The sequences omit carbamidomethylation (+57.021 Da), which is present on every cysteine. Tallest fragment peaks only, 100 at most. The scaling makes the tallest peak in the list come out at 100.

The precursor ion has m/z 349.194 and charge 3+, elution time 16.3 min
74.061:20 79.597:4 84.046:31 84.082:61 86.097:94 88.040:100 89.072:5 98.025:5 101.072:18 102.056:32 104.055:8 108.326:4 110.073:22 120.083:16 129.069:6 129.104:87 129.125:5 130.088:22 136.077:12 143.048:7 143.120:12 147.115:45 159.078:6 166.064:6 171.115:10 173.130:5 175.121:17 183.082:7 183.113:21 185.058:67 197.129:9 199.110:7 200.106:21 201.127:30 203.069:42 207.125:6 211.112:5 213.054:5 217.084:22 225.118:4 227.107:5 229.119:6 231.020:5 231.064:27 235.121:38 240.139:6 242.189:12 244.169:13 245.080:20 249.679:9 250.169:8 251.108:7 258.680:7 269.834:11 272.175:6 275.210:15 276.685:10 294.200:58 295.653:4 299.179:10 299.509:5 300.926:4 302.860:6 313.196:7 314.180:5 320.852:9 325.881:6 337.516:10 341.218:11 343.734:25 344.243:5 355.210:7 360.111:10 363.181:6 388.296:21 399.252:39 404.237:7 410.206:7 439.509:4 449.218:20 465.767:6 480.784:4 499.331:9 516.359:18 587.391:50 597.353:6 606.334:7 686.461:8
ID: DDEVAQLKK
Estimated probability: 99%
PTMs: none | Chemical formula: C44H76N12O17 | Monoisotopic mass: 1044.5451 Da | Matched intensity: 66% | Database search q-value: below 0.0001 | Protein match: L-lactate dehydrogenase B chain (LDHB, P07195) | Protein positions: 311-319 | Precursor neutral mass: 1044.560 Da
Peak annotations: 74.061 is y1(2+); 84.046 is Imm-E-H2O; 84.082 is Imm-K-NH3; 86.097 is Imm-L/I; 88.040 is a1; 101.072 is Imm-Q; 102.056 is Imm-E; 129.104 is y1-H2O; 130.088 is y1-NH3; 143.120 is internal VA-CO; 147.115 is y1; 171.115 is internal VA; 200.106 is internal AQ; 201.127 is internal EV-CO; 203.069 is a2; 211.112 is internal EV-H2O; 213.054 is b2-H2O; 217.084 is internal DE-CO; 229.119 is internal EV; 231.064 is b2; 242.189 is internal LK; 245.080 is internal DE; 250.169 is y4-NH3(2+); 258.680 is y4(2+); 275.210 is y2; 294.200 is y5(2+); 343.734 is y6(2+); 360.111 is b3; 388.296 is y3; 399.252 is y7-H2O(2+); 465.767 is y8(2+); 499.331 is y4-NH3; 516.359 is y4; 587.391 is y5; 686.461 is y6

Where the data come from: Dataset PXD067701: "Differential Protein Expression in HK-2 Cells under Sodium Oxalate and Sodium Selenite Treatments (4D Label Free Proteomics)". Organism: Homo sapiens. The sample: strain: HK-2; material: cells. Protease: trypsin. The fragmentation method was HCD, and the measurements were made on Q Exactive.